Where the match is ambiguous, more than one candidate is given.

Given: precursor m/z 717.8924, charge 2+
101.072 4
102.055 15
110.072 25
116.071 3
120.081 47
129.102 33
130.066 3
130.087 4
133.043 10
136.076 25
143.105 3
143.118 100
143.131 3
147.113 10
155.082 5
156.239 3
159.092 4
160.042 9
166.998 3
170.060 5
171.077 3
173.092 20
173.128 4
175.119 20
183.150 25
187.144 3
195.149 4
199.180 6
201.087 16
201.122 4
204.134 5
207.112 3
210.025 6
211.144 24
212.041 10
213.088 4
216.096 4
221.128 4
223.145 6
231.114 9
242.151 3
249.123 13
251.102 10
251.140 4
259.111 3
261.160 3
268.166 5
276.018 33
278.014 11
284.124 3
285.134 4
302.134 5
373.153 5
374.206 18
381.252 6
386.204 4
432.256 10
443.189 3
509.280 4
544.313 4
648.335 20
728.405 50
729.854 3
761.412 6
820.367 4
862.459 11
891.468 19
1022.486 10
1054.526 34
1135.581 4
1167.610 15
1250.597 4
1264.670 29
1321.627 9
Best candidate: [Carbamidomethyl]-IPLYYPNAGLTR - probable, 85%
Modifications: carbamidomethylation on the N-terminus | Elemental formula: C67H103N17O18 | Monoisotopic mass: 1433.7667 Da | Precursor mass error: +2.5 ppm | Bonds covered: 6 of 11 | Source protein: Apolipoprotein(a) (LPA, P08519) | Location: 1423-1434 | Measured neutral mass: 1433.770 Da
Fragment matches: 143.118: a1, 728.405: y7, 1054.526: y9, 1264.670: y11, 136.076: imm Y, 175.119: y1, 891.468: y8, 374.206: internal-PLY, 1167.610: y10, 381.252: b3, 268.166: b2, 544.313: b4, 242.151: internal-AGL

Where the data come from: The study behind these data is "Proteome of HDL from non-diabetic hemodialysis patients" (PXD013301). Sample origin: Homo sapiens. HDL isolated from EDTA plasma by stepwise KBr density-gradient ultracentrifugation; reduced, alkylated, trypsin-digested, C18 desalted; nano-RSLC C18 coupled to Q Exactive HF, Top 20 HCD data-dependent acquisition, label-free quantification. Sample details: material: HDL from plasma; clinical group: healthy control (potential kidney donor). The digestion used trypsin.